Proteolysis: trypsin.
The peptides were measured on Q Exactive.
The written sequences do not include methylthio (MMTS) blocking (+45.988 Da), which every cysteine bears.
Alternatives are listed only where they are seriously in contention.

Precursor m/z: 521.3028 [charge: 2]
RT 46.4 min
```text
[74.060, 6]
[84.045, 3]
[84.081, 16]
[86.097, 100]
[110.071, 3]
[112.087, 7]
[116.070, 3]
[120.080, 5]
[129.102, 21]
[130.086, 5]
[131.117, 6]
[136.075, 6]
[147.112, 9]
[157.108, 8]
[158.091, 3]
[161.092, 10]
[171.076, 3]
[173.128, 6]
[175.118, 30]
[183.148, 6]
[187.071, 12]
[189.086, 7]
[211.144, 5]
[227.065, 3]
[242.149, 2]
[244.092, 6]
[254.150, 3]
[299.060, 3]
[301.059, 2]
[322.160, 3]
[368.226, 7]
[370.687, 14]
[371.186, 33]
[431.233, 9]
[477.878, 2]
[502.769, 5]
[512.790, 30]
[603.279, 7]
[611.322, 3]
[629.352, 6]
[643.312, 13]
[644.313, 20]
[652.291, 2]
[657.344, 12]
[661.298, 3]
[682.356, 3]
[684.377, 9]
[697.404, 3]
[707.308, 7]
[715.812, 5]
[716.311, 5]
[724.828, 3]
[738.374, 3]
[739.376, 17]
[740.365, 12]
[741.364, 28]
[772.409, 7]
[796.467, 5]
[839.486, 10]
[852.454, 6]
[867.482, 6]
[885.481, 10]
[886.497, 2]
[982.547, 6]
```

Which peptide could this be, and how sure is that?
RIMGQAPIR (good, 95%)

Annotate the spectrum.
- 175.118: y1
- 772.409: y7
- 885.481: y8
- 657.344: b6
- 867.482: b8
- 157.108: y1-H2O
- 158.091: y1-NH3
- 368.226: y3-NH3
- 629.352: a6
- 839.486: a8
- 512.790: precursor-NH3++
- 84.045: immonium Q-NH3
- 86.097: immonium L/I
- 112.087: immonium R-NH3

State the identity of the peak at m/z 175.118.
The signal at m/z 175.118 is annotated y1: the last residue (R), charge 1+.

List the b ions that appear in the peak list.
b6 and b8.